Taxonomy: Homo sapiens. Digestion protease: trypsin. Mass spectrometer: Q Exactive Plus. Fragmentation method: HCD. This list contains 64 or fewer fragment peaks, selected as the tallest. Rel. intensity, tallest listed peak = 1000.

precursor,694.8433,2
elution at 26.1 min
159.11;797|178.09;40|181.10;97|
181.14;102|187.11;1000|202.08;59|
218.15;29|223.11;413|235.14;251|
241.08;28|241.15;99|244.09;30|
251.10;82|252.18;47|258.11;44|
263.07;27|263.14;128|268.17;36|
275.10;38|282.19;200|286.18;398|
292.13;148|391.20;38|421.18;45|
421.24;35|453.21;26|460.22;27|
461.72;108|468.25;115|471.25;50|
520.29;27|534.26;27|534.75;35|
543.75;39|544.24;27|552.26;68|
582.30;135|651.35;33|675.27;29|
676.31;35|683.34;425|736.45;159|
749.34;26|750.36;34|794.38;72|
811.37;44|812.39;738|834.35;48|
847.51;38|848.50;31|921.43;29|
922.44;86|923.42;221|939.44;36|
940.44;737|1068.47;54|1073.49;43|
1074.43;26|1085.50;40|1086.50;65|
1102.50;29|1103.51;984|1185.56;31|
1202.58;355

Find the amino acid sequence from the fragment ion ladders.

Charge 2+ and m/z 694.8433 put the neutral mass of the precursor at 1387.672 Da.

y ladder (C-terminus first), start = water + proton (19.018):
y1 181.14: +162.12 = R(+6.02)
y2 282.19: +101.05 = T
y? 468.25: +186.06 = possibly W, or A + D, or E + G
y? 582.30: +114.05 = N
y? 683.34: +101.04 = T
y? 812.39: +129.05 = E
y? 940.44: +128.05 = Q
y? 1103.51: +163.07 = Y
y? 1202.58: +99.07 = V
Gap from the last y ion to MH+: 186.10 = possibly S + V

b ions read from the N-terminal end; the starting point is a proton (1.007):
b2 187.11: +186.10 = possibly S + V
b3 286.18: +99.07 = V
b? 921.43: +635.25 = an open gap

Result: <186.10>VYQETN<186.06>TR(+6), incomplete where a mass is shown.

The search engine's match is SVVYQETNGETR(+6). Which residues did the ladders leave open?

SV weighs 186.100, for the gap of 186.10.
GE weighs 186.064, for the gap of 186.06.
The whole peptide comes to 1387.668 Da, against 1387.672 measured.

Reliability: 99%
Annotation: 181.14 is y1, 282.19 is y2, 468.25 is y4, 582.30 is y5, 683.34 is y6, 812.39 is y7, 940.44 is y8, 1103.51 is y9, 552.26 is y9++, 1202.58 is y10, 187.11 is b2, 286.18 is b3, 921.43 is b8, 794.38 is y7-H2O, 922.44 is y8-H2O, 923.42 is y8-NH3, 461.72 is y8-H2O++, 1085.50 is y9-H2O, 543.75 is y9-NH3++, 1185.56 is y10-NH3, 268.17 is b3-H2O, 159.11 is a2, 235.14 is int(VY-CO), 258.11 is int(QE), 263.14 is int(VY), 292.13 is int(YQ), 391.20 is int(VYQ), 421.18 is int(YQE)